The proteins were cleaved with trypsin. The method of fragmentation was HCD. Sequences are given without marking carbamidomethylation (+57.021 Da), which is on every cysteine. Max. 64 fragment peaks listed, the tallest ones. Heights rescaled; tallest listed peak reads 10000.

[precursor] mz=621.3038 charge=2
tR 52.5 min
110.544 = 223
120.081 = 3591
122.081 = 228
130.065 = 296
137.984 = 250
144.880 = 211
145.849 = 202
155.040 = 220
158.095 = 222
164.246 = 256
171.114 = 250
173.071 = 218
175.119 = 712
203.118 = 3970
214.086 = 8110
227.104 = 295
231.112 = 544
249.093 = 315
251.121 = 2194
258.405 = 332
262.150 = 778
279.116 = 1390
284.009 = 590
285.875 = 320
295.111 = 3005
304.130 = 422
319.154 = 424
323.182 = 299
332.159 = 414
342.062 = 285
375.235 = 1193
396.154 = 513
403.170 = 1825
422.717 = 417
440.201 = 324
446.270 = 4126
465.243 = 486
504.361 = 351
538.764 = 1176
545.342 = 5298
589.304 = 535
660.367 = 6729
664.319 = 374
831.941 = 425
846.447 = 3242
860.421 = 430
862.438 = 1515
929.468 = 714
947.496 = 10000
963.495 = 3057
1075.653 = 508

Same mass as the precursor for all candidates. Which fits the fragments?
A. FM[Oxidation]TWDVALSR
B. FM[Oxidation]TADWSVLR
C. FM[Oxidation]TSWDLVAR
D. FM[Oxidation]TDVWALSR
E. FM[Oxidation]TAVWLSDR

A
Match counts for b and y ions: 10 for A, 5 for B, 5 for C, 8 for D and 5 for E.

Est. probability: 0.99
Explained peaks: y8 (947.496), y6 (660.367), y5 (545.342), y4 (446.270), imm(F) (120.081), y7 (846.447), b2 (295.111), y3 (375.235), y9-H2O 2+ (538.764), y2 (262.150), y1 (175.119), b2-CH4SO (231.112), precursor-CH4SO 2+ (589.304), b3 (396.154), y8-H2O 2+ (465.243), b3-CH4SO (332.159), internal VA (171.114), y1-NH3 (158.095)